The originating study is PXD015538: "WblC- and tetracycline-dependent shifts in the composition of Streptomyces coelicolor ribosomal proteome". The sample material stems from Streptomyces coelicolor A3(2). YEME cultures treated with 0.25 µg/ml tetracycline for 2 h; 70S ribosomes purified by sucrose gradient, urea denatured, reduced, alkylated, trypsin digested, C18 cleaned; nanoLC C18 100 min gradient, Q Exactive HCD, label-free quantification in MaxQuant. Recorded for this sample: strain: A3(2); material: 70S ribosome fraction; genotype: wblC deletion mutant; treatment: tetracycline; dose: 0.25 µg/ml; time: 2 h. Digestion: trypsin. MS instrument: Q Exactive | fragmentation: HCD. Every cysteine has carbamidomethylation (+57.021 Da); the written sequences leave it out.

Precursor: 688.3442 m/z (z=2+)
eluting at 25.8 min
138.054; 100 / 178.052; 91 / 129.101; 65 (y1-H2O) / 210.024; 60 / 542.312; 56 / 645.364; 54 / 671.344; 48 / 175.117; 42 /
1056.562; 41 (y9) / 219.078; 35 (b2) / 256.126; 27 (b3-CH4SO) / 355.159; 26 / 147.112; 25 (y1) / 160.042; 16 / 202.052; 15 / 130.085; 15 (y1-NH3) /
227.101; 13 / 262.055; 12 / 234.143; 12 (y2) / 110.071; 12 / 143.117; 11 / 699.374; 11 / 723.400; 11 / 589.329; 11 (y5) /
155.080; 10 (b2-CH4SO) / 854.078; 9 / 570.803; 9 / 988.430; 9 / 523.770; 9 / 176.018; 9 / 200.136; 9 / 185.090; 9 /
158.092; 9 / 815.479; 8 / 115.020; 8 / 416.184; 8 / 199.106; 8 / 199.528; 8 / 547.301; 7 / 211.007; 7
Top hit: AM[Oxidation]TPEQIQNLSK (0.90)
PTMs: oxidation on M2 | Molecular formula: C57H98N16O21S | Share of listed intensity explained: 25% | Backbone bonds with an ion: 5 of 11 | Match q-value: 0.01 | From protein: Lipoprotein oligopeptide binding protein (SCO1655, Q9RJ53) | Organism: Streptomyces coelicolor | Neutral mass: 1374.674 Da